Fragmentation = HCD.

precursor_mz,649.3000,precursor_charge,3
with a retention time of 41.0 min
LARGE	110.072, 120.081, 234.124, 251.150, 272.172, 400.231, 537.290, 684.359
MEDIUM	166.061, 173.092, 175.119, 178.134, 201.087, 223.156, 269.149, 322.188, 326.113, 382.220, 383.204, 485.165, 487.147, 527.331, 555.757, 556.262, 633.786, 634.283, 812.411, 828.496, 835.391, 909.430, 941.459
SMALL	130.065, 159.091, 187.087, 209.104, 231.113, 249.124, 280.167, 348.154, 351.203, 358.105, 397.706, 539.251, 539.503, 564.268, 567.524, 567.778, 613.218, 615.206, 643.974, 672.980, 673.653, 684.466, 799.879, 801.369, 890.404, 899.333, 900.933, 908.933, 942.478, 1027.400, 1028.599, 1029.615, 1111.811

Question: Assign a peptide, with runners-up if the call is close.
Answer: EFAAERDWEQFHQPR, probability 99%

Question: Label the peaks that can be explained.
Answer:
ion	m/z
y2	272.172
y4	537.290
y3	400.231
y5	684.359
imm H	110.072
imm F	120.081
y6	812.411
y1	175.119
internal AE	201.087
y13++	835.391
y8-NH3++ iso1	556.262
y8-NH3++	555.757
internal AE-CO	173.092
y3-NH3	383.204
y7	941.459
y4++	269.149
y3-H2O	382.220
imm W	159.091
y14++	908.933
y12++	799.879
a2	249.124
b3	348.154
y8++	564.268

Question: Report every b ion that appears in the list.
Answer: b3.

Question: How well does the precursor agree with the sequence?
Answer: The error is -4.4 ppm, given a calculated m/z of 649.3028.